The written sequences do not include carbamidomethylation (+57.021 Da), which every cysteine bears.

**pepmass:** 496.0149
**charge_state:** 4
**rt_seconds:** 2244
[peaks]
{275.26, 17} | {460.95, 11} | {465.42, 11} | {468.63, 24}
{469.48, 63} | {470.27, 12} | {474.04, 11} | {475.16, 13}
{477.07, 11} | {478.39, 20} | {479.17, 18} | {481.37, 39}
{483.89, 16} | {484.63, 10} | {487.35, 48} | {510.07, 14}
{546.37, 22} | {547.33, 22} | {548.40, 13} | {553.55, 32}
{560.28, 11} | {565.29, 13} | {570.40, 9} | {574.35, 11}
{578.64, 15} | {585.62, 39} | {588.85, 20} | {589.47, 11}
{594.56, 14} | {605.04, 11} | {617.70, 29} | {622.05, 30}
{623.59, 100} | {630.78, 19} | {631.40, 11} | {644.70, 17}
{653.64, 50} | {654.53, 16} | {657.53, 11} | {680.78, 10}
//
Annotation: 275.26 y2, 510.07 y9^2+, 547.33 b4, 553.55 y10^2+, 574.35 b10^2+, 585.62 y15^3+, 588.85 y11^2+, 622.05 y5 or b11-H2O^2+, 623.59 y16^3+, 630.78 b11^2+, 653.64 y12^2+
Peptide: LNRYEEASALLVTMDKK
Probability: 99%
Competing matches: nothing close
Modifications: none
Formula: C86H145N23O28S
Calculated mass: 1980.0350 Da
Intensity explained: 40%
Order not shown by the fragments: R3-Y4, A9-L10, V12-D15

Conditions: This one is from Trypanosoma brucei brucei TREU927. Sample conditions: strain: TREU927; material: affinity-purified mitoribosomal small subunit assembly intermediate. Peptides were produced with trypsin as the protease. The measurements were made on LTQ Orbitrap Elite. Fragments were measured at unit resolution, so match them within 0.5 m/z.